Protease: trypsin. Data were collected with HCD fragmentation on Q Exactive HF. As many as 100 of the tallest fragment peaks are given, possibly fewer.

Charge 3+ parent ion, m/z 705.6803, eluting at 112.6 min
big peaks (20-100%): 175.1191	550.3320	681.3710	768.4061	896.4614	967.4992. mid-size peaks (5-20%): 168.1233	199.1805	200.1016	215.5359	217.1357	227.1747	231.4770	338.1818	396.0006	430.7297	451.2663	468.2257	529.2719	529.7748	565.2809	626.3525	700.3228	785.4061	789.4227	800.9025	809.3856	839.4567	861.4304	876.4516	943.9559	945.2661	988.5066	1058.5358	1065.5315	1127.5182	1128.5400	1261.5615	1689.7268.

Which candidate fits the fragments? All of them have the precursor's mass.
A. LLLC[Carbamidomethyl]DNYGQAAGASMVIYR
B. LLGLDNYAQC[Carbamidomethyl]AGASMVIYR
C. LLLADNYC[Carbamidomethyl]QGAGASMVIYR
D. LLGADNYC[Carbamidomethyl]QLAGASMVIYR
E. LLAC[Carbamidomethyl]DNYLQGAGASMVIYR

Candidate B. Counting the matched b and y ions gives 10 for A, 14 for B, 10 for C, 10 for D and 10 for E.

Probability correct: 90%
Fragment annotation: {"y1": 175.1191, "a2": 199.1805, "AQ internal": 200.1016, "b2": 227.1747, "y2": 338.1818, "y3": 451.2663, "y4": 550.3320, "b6": 626.3525, "y5": 681.3710, "y6": 768.4061, "b7": 789.4227, "y7": 839.4567, "y8": 896.4614, "y9": 967.4992, "b9": 988.5066, "y10": 1127.5182}